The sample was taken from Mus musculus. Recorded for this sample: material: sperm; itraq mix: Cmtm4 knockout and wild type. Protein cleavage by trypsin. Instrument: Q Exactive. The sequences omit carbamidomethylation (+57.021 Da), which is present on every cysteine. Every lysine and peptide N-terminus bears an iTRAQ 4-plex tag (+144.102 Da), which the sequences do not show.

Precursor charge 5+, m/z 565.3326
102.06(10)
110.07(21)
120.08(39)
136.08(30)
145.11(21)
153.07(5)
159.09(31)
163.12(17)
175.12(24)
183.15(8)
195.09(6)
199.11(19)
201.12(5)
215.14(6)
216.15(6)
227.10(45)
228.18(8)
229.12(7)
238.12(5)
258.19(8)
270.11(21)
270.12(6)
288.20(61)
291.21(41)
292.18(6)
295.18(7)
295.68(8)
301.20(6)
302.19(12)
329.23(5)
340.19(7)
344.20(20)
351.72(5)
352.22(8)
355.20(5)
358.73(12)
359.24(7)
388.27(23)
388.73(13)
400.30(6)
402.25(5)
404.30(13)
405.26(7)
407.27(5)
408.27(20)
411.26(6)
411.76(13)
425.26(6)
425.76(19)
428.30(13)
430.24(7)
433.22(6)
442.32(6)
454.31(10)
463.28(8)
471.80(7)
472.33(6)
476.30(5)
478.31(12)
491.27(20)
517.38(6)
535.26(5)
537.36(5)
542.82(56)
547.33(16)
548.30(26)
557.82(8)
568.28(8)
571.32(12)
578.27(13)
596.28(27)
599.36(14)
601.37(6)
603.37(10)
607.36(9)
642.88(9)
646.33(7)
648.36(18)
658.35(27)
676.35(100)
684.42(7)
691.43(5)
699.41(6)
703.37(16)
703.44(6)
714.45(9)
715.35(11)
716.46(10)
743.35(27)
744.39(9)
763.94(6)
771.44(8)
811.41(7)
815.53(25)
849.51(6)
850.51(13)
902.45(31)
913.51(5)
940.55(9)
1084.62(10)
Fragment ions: 102.06 -> imm E | 145.11 -> whole tag | 175.12 -> y1 | 216.15 -> b1 | 270.11 -> internal PGD | 288.20 -> y2 | 302.19 -> b3²⁺ | 358.73 -> b4²⁺ | 408.27 -> b5²⁺ | 463.28 -> y7-NH3²⁺ | 471.80 -> y7²⁺ | 476.30 -> b7-H2O²⁺ | 542.82 -> b8²⁺ | 557.82 -> y9²⁺ | 571.32 -> y5 | 599.36 -> b9²⁺ | 603.37 -> b3 | 607.36 -> y10²⁺ | 642.88 -> y11²⁺ | 699.41 -> y12²⁺ | 716.46 -> b4 | 763.94 -> y13²⁺ | 815.53 -> b5 | 1084.62 -> b8
Sequence: AKDIVPGDIVEIAVGDKVPADIR, 99%
Elemental formula: C118[13C]9H216N31[15N]3O37 | Monoisotopic mass: 2821.6279 Da | Precursor mass error: -0.4 ppm | Share of listed intensity explained: 27% | Bonds covered: 15 of 22 | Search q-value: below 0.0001 | Protein match: Sarcoplasmic/endoplasmic reticulum calcium ATPase 2 (Atp2a2, O55143) | Protein positions: 142-164 | Species: Mus musculus | Measured neutral mass: 2821.627 Da | Order taken from the database: K2-D3, P6-D8, G15-D16, K17-V18, P19-D21